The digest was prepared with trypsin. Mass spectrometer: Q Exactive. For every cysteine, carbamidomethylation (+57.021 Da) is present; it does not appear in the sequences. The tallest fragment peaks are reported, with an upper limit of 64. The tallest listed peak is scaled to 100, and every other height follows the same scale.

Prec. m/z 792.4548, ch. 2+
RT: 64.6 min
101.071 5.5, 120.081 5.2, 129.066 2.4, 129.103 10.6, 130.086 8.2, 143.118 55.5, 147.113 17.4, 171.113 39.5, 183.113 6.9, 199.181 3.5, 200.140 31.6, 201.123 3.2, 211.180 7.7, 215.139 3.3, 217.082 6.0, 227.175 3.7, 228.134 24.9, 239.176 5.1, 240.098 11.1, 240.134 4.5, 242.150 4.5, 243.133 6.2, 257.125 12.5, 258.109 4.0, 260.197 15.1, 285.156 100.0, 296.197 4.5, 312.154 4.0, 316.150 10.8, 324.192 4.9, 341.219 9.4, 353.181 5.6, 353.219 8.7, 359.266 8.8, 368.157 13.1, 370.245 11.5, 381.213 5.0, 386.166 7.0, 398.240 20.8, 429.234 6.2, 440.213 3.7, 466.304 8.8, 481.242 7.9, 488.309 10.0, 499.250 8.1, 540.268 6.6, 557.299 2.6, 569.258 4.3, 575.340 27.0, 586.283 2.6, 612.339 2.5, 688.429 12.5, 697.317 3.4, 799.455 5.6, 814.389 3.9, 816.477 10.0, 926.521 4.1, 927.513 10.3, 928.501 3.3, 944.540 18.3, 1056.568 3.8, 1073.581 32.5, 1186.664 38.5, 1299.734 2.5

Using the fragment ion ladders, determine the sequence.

The neutral mass of the precursor (m/z 792.4548, 2+) is 1582.895 Da.

Take water plus a proton (19.018) as the start and read the y series from the C-terminus:
y1 147.113: +128.095 = K
y2 260.197: +113.084 = L/I
y3 359.266: +99.069 = V
y4 488.309: +129.043 = E
y5 575.340: +87.031 = S
y6 688.429: +113.089 = L/I
y7 816.477: +128.048 = Q
y8 944.540: +128.063 = Q
y9 1073.581: +129.041 = E
y10 1186.664: +113.083 = L/I
From the final y ion to the whole peptide (MH+): 397.24 = residues not identified by this step

b-ion series, N-terminus onward, starting at 1.007 (a proton):
b2 171.113: +170.106 = a gap, perhaps A + V, or G + L/I
b3 285.156: +114.043 = N
b4 398.240: +113.084 = L/I

Result: {170.106}NLLEQQLSEVLK, incomplete where a mass is shown. Any L could be I.

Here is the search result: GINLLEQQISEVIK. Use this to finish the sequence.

170.106 = GI (calculated 170.106)
Whole peptide: calculated 1582.893 Da, measured 1582.895.

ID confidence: very high, 99%
Fragment assignments:
ion	m/z
imm. Q	101.071
y1-H2O	129.103
y1-NH3	130.086
a2	143.118
y1	147.113
b2	171.113
internal IS-H2O	183.113
internal LL-CO	199.181
internal IN-CO	200.140
internal IS	201.123
internal LE-CO	215.139
internal SE	217.082
internal LL	227.175
internal IN	228.134
internal EQ-H2O	240.098
internal QI	242.150
internal LE	243.133
internal QQ	257.125
internal EQ	258.109
y2	260.197
b3	285.156
internal SEV	316.150
internal INL	341.219
y3	359.266
internal EQQ-H2O	368.157
a4	370.245
b4-NH3	381.213
internal EQQ	386.166
b4	398.240
internal ISEV	429.234
y4	488.309
internal LEQQ	499.250
y5	575.340
y6	688.429
y7-NH3	799.455
y7	816.477
y8-H2O	926.521
y8-NH3	927.513
y8	944.540
y9-NH3	1056.568
y9	1073.581
y10	1186.664